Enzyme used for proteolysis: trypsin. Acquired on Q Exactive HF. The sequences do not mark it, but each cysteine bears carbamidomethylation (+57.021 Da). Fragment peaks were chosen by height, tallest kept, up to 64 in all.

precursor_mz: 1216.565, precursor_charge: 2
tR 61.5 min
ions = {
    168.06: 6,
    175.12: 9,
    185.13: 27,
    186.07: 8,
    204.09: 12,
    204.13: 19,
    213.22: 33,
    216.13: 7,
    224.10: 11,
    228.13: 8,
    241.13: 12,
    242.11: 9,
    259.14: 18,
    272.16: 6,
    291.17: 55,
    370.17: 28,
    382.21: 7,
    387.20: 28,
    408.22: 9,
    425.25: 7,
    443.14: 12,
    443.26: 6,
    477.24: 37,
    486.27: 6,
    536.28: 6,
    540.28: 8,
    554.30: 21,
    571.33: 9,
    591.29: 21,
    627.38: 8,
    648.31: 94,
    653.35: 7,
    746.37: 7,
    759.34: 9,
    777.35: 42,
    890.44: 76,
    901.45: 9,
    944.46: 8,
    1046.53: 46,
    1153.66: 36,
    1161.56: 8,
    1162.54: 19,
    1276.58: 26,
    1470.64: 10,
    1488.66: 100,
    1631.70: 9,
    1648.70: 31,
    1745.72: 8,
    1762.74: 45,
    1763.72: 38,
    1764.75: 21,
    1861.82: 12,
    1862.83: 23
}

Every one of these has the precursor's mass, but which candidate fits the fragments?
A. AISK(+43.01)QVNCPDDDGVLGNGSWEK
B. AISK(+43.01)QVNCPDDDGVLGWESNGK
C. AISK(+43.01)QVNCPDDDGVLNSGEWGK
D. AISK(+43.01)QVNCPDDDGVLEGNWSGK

D

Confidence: 90%
Ion assignments: y2+ = 204.13; y3+ = 291.17; y4+ = 477.24; y5+ = 591.29; y6+ = 648.31; y7+ = 777.35; y8+ = 890.44; y10+ = 1046.53; y11+ = 1161.56; y12+ = 1276.58; y14+ = 1488.66; y15+ = 1648.70; y16+ = 1762.74; y17+ = 1861.82; b2+ = 185.13; b3+ = 272.16; b4+ = 443.26; b5+ = 571.33; b8+ = 944.46; y7-H2O+ = 759.34; y14-H2O+ = 1470.64; y16-NH3+ = 1745.72; b4-H2O+ = 425.25; b5-NH3+ = 554.30; b6-NH3+ = 653.35; internal QV = 228.13; internal SK(+43.01)-H2O = 241.13; internal SK(+43.01) = 259.14; internal SK(+43.01)Q = 387.20; internal PDDD = 443.14; internal SK(+43.01)QV = 486.27; y17+ M+1 = 1862.83